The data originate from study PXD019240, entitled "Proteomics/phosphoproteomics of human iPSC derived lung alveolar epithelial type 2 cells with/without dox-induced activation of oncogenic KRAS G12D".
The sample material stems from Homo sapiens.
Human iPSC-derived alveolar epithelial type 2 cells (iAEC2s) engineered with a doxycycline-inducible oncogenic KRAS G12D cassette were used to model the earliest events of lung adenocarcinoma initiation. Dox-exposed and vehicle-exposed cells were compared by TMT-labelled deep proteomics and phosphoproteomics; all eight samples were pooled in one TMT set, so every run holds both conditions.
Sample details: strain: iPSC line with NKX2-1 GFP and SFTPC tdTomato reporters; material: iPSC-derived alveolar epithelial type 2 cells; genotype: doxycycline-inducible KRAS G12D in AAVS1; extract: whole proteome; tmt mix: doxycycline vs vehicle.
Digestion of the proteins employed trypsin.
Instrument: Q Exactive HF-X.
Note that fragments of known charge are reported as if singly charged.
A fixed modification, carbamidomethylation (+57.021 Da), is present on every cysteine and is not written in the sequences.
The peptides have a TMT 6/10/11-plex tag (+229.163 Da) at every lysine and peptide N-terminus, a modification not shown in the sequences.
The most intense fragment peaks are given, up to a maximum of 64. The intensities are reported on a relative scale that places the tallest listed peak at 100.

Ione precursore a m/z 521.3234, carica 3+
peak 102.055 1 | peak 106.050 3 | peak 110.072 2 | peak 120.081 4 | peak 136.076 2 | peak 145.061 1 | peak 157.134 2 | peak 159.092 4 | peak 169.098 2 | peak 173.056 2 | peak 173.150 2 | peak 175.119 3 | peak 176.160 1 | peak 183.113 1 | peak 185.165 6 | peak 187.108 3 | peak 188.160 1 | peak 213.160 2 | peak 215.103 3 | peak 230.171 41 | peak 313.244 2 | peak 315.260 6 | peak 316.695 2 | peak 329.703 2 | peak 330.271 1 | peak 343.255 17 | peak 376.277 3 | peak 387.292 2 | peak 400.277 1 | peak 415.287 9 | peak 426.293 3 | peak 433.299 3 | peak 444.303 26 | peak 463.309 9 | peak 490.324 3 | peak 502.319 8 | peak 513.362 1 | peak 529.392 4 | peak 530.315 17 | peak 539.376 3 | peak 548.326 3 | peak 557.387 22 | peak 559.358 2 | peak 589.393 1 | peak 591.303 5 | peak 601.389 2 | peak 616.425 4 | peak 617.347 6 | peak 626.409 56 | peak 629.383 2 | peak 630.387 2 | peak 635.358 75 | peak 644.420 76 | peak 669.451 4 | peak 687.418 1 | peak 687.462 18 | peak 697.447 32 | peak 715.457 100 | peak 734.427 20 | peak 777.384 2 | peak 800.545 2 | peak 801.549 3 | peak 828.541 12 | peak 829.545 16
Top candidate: LTLSALVDGKS 99%
Modified residues: only the fixed ones
Calculated mass: 1560.9493 Da
Share of listed intensity explained: 87%
Bond coverage: 9 of 10
Taxon: Homo sapiens
Observed mass: 1560.948 Da
Termini: one end was not made by the enzyme
Peak identities:
y1 106.050
internal DG-CO 145.061
internal DG 173.056
internal LV-CO 185.165
internal VD-CO 187.108
internal LV 213.160
internal VD 215.103
tag ion 230.171
a1 315.260
b1 343.255
internal GK-CO 387.292
internal GK 415.287
b2-H2O 426.293
b2 444.303
y2 463.309
y3-H2O 502.319
a3 529.392
internal DGK 530.315
b3-H2O 539.376
b3 557.387
a4 616.425
y4-H2O 617.347
b4-H2O 626.409
internal VDGK 629.383
y4 635.358
b4 644.420
a5 687.462
b5-H2O 697.447
b5 715.457
y5 734.427
a6 800.545
b6 828.541